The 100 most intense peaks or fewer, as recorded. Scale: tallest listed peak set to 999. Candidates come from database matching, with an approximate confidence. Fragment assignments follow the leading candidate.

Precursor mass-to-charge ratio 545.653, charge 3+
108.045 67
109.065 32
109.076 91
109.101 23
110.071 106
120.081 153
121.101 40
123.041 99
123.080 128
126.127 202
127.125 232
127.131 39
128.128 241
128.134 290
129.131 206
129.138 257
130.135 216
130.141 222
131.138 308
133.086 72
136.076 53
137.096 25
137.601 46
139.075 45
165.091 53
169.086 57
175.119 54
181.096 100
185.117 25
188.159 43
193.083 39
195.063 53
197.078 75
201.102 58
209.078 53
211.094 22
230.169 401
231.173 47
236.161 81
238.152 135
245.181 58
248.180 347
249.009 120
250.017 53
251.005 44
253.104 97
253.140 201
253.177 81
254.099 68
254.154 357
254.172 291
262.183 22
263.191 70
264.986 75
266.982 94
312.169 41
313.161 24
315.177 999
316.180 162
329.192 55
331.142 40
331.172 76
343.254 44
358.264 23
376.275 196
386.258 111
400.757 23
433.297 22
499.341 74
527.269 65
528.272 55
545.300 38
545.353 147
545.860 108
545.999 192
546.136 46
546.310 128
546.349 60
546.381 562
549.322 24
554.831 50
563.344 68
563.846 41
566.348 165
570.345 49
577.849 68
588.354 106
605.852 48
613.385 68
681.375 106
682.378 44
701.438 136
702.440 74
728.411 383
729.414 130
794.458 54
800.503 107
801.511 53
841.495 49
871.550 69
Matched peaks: {"126.13": "tag reporter", "127.13": "tag reporter", "127.13": "tag reporter", "128.13": "tag reporter", "128.13": "tag reporter", "129.13": "tag reporter", "129.14": "tag reporter", "130.14": "tag reporter", "130.14": "tag reporter", "131.14": "tag reporter", "230.17": "tag ion", "231.17": "tag ion isotope", "358.26": "a2+", "376.28": "y1+", "386.26": "b2+", "499.34": "b3+", "549.32": "y2-NH3+", "566.35": "y2+", "613.39": "b4+", "681.38": "y3+", "682.38": "y3+ isotope", "728.41": "b5+", "729.41": "b5+ isotope", "794.46": "y4+", "841.50": "b6+"}
Match: [+229.1629]-GVINDILDW[+3.9949]K[+229.1629] - 90%
Modified residues: a TMT 6/10/11-plex tag on the N-terminus, oxidation to kynurenine on W9 and a TMT 6/10/11-plex tag on K10; Molecular formula: C69[13C]8H125N15[15N]2O21; Monoisotopic mass: 1633.9445 Da; Intensity explained: 35%; Cleavages seen: 8 of 9; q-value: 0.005; Taxon: Mus musculus; Residues the ladder does not order: G1-V2

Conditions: Source species: Mus musculus. Streptavidin pull-down of p110δ-AviTag or control from lysates; in-gel trypsin digestion; TMT10plex labelling; high-pH reversed-phase fractionation; nLC-MS/MS on Q Exactive Plus with HCD. The sample: material: CD4+ T cell blasts; extract: streptavidin affinity purification; mixed: p110δ-AviTag vs control pull-down, unstimulated vs TCR-stimulated. Digestion of the proteins employed trypsin. Mass spectrometer Q Exactive Plus, fragmentation HCD.